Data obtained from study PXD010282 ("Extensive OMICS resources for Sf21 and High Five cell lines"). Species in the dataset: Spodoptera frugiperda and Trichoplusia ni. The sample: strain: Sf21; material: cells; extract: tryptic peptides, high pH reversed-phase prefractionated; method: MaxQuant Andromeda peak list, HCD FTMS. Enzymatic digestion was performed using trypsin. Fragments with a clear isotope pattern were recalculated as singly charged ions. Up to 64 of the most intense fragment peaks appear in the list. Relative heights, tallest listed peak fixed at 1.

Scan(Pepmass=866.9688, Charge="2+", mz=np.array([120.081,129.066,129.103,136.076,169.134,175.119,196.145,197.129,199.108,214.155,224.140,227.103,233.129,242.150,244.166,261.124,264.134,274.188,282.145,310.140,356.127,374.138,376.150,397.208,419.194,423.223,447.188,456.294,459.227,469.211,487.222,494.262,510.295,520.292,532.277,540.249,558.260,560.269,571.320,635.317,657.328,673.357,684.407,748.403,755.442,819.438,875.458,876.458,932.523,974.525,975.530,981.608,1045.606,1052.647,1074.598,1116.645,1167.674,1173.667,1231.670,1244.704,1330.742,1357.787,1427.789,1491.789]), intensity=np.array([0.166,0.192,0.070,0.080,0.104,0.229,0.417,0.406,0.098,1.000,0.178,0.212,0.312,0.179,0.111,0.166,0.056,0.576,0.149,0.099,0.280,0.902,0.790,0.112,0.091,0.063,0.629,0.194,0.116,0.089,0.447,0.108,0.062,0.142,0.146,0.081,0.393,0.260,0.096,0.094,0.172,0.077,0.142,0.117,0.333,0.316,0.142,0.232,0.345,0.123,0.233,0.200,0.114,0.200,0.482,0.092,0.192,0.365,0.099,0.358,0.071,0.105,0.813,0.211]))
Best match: QIPYDAILALDVVM(ox)R
Assignment confidence: 0.99
Modified residues: oxidation on M14
Monoisotopic mass: 1731.9229 Da
Error: +0.1 ppm
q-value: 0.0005
Precursor neutral mass: 1731.923 Da
Fragment matches: 214.155 (a2+), 1427.789 (y13-CH4SO+), 376.150 (PYD internal), 447.188 (PYDA internal), 932.523 (y8+), 755.442 (y7-CH4SO+), 819.438 (y7+), 560.269 (PYDAI internal), 175.119 (y1+), 1491.789 (y13+), 1052.647 (y10-CH4SO+), 981.608 (y9-CH4SO+), 456.294 (y4-CH4SO+), 1167.674 (y11-CH4SO+), 242.150 (b2+), 224.140 (b2-H2O+), 684.407 (y6-CH4SO+), 520.292 (y4+), 748.403 (y6+), 1045.606 (y9+), 1231.670 (y11+), 571.320 (y5-CH4SO+), 635.317 (y5+), 1116.645 (y10+), 136.076 (immonium Y), 673.357 (PYDAIL internal), 1330.742 (y12-CH4SO+)